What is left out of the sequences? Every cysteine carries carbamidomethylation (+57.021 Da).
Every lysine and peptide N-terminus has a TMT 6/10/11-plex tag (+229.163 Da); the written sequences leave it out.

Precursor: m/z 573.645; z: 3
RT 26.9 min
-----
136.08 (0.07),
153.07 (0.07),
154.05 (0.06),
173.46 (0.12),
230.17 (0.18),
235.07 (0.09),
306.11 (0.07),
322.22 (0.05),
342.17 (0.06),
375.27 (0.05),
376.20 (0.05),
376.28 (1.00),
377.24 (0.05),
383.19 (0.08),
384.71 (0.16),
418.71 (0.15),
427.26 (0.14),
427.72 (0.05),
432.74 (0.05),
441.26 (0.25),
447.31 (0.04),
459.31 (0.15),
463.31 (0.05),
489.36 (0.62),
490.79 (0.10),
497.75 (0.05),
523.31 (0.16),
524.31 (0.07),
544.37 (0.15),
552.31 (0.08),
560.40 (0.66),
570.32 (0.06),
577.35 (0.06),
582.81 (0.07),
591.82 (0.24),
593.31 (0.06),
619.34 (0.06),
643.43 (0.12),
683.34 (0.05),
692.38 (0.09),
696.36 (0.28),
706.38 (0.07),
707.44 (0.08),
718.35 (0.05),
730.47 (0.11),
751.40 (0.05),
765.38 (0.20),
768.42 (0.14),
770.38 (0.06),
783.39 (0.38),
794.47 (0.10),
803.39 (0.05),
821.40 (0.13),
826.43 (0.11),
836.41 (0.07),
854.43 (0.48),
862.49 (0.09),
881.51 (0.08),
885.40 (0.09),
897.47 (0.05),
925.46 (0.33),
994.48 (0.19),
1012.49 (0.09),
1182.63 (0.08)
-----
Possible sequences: {"FFGDSAASM[Oxidation]AIK": "99%"}
Modified residues: oxidation on M9; Formula: C72[13C]8H125N15[15N]2O22S; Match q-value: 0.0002; Protein: Hypoxia up-regulated protein 1 (HYOU1, Q9Y4L1)
Fragment ions: {"230.17": "intact tag", "235.07": "internal SM[Oxidation]", "306.11": "internal ASM[Oxidation]", "376.28": "y1", "377.24": "b1", "489.36": "y2", "524.31": "b2", "552.31": "precursor-CH4SO^3+", "560.40": "y3", "643.43": "y4-CH4SO", "696.36": "b4", "707.44": "y4", "730.47": "y5-CH4SO", "765.38": "b5-H2O", "783.39": "b5", "794.47": "y5", "826.43": "a6", "836.41": "b6-H2O", "854.43": "b6", "897.47": "a7", "925.46": "b7", "994.48": "b8-H2O", "1012.49": "b8"}

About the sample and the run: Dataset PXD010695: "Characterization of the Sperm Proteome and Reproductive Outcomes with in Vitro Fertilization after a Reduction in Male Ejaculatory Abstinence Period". organism=Homo sapiens. Experimental condition: material: sperm from semen; clinical group: normal. Peptides were generated by digestion with trypsin. The instrument in this experiment was Orbitrap Fusion; ions were fragmented by HCD.